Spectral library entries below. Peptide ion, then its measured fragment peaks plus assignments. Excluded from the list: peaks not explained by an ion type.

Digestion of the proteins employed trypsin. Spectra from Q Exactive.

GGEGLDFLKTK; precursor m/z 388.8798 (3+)
120.081   50% <immonium F>
129.102   100% <y1-H2O>
130.087   14% <y1-NH3>
147.113   17% <y1>
230.150   25% <y2-H2O>
244.092   6% <b3>
248.160   43% <y2>
286.139   15% <int(GLD)>
318.707   9% <y5(2+)>
358.244   13% <y3-H2O>
376.185   7% <int(LDF)>
461.275   7% <y8(2+)>
489.339   38% <y4>
636.408   30% <y5>
733.425   7% <y6-H2O>
751.435   50% <y6>
Reliability: 99%